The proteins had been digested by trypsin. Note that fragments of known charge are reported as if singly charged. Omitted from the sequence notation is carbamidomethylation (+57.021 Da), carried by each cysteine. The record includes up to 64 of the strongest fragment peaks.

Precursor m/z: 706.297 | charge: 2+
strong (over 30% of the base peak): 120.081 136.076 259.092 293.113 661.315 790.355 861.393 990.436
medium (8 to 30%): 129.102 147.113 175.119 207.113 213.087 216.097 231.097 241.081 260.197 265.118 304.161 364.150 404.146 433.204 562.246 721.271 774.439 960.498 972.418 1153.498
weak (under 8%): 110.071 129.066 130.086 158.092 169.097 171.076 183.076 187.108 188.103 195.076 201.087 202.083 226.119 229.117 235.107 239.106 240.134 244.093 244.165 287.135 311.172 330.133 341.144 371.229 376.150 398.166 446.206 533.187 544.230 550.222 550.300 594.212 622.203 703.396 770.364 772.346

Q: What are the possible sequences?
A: EEYEAEVEEER
Assignment confidence: 99%

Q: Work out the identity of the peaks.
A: 136.076 [imm Y]; 158.092 [y1-NH3]; 175.119 [y1]; 183.076 [int(EA-H2O)]; 201.087 [int(EA)]; 229.117 [int(EV)]; 231.097 [a2]; 241.081 [b2-H2O]; 259.092 [b2]; 265.118 [int(EY-CO)]; 287.135 [y2-NH3]; 293.113 [int(EY)]; 304.161 [y2]; 364.150 [int(YEA)]; 404.146 [b3-H2O]; 433.204 [y3]; 533.187 [b4-H2O]; 544.230 [y4-H2O]; 562.246 [y4]; 661.315 [y5]; 772.346 [y6-H2O]; 790.355 [y6]; 861.393 [y7]; 972.418 [y8-H2O]; 990.436 [y8]; 1153.498 [y9]

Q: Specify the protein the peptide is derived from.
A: G protein pathway suppressor 2 (LOC118282266, A0A9R0F1F7, Spodoptera frugiperda), residues 36 to 46 (shared; other genes: 2).

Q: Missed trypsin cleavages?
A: The peptide contains none.

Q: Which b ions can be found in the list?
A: b2.